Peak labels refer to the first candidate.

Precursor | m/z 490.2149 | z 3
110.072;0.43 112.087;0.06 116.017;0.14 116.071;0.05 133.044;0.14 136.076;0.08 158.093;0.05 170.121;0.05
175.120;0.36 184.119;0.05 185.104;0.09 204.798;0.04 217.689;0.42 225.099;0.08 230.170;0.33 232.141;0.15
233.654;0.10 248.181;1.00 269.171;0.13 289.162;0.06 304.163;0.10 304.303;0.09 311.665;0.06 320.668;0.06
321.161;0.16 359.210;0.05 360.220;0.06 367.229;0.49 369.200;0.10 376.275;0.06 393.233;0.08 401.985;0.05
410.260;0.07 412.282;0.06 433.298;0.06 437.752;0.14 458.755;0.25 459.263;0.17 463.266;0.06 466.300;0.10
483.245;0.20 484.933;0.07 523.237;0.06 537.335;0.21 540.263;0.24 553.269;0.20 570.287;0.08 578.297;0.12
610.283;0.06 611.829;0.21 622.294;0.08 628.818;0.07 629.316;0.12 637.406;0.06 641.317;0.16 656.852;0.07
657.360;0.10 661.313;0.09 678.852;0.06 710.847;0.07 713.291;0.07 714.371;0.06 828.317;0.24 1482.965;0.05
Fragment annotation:
| m/z | ion |
|---|---|
| 110.072 | H immonium |
| 112.087 | R-NH3 immonium |
| 133.044 | C(cam) immonium |
| 136.076 | Y immonium |
| 158.093 | y1-NH3 |
| 175.120 | y1 |
| 185.104 | y3^2 |
| 230.170 | tag ion |
| 232.141 | y2 |
| 321.161 | y6^2 |
| 369.200 | y3 |
| 393.233 | b1 |
| 483.245 | y4 |
| 523.237 | y5-NH3 |
| 540.263 | y5 |
| 553.269 | b2 |
| 641.317 | y6 |
| 713.291 | b3 |
| 828.317 | b4 |
Best candidate: (tmt)-YC(cam)C(cam)DTGNHGR [99%]
PTMs: a TMT 6/10/11-plex tag on the N-terminus, carbamidomethylation on C2 and carbamidomethylation on C3; Elemental formula: C55[13C]4H90N19[15N]O20S2; Monoisotopic mass: 1467.6186 Da; Error: +2.9 ppm; Share of listed intensity explained: 36%; Bond coverage: 9 of 9; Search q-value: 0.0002; Neutral mass: 1467.623 Da

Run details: The sample was sourced from Rattus norvegicus. Conditions of this sample: material: adenohypophysis; multiplexed conditions: negative control and GnRH (gonadorelin) treated. The digestion used trypsin. Instrument: Q Exactive HF, HCD.